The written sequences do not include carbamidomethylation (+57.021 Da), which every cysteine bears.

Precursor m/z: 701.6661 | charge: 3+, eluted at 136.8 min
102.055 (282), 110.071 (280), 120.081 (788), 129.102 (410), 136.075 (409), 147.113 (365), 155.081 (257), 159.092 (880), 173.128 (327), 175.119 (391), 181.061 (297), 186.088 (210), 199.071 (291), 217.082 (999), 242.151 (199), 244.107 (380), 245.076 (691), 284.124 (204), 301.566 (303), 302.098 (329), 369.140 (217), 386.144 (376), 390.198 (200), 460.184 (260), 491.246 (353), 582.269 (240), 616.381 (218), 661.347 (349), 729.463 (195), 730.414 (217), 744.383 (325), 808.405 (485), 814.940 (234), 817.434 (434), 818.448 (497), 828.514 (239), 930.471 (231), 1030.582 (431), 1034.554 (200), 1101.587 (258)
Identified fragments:
147.113  y1
390.198  y3
491.246  y4
661.347  y6
1034.554  y9
808.405  y14^2
245.076  b2
302.098  b3
129.102  y1-H2O
744.383  y7-CH4SO
217.082  a2
102.055  imm. E
110.071  imm. H
159.092  imm. W
Ranking:
* DEGWLAEHMLIM(+15.99)GLTNEK, probability 85%
* something unlisted, probability 15%
Molecular formula: C91H143N23O30S2 | Protein match: phosphoenolpyruvate carboxykinase (GTP) (DPMN_174514, A0A9D4E6I1) | Protein positions: 277-294 | Precursor neutral mass: 2101.976 Da | Stretches of unproven order: D1-E2, L5-M9, L10-M12, G13-L14, N16-E17

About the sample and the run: Organism(s): Dreissena rostriformis bugensis. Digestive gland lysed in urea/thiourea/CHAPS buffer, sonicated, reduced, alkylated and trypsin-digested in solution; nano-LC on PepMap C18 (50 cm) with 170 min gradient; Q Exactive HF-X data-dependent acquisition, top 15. Conditions of this sample: material: digestive gland. Protease used: trypsin. These spectra were measured on Q Exactive HF-X.